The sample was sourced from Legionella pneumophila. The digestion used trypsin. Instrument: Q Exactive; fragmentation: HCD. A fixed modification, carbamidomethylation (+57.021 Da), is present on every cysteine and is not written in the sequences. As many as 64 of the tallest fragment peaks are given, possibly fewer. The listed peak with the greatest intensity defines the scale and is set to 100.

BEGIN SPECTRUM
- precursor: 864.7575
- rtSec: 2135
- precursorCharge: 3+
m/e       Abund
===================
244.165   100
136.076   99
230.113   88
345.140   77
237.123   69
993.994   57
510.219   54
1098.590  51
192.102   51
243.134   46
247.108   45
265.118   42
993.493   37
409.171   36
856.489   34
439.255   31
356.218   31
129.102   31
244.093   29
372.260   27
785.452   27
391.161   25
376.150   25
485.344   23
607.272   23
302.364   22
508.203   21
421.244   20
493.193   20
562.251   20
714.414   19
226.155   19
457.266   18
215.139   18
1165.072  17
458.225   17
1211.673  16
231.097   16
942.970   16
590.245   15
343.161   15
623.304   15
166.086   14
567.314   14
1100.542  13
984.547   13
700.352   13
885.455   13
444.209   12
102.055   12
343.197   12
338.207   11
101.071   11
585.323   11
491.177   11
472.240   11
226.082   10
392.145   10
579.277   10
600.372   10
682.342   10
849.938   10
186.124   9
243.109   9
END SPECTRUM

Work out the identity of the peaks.
* 101.071 = imm. Q
* 102.055 = imm. E
* 129.102 = y1-H2O
* 136.076 = imm. Y
* 226.082 = EN-H2O internal
* 226.155 = y2-H2O
* 231.097 = TE internal
* 237.123 = a2
* 243.109 = NQ internal
* 244.093 = EN internal
* 244.165 = y2
* 247.108 = b2-H2O
* 265.118 = b2
* 343.161 = ENV internal
* 345.140 = TEN internal
* 372.260 = y3
* 376.150 = b3-H2O
* 444.209 = TENV internal
* 485.344 = y4
* 491.177 = b4-NH3
* 508.203 = b4
* 579.277 = a5
* 590.245 = b5-NH3
* 600.372 = y5
* 607.272 = b5
* 714.414 = y6
* 785.452 = y7
* 849.938 = y15++
* 856.489 = y8
* 885.455 = y16++
* 942.970 = y17++
* 984.547 = y9
* 993.493 = y18++
* 993.994 = y18++ isotope
* 1098.590 = y10
* 1211.673 = y11

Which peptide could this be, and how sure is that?
YTENVTDATEEQINQAANDLKPK
Match probability: 0.90

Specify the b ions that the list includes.
b2, b4 and b5.

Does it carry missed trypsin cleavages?
No missed sites.

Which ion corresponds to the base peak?
Peak m/z 244.165 -> y2: the last 2 residues (PK), charge 1+.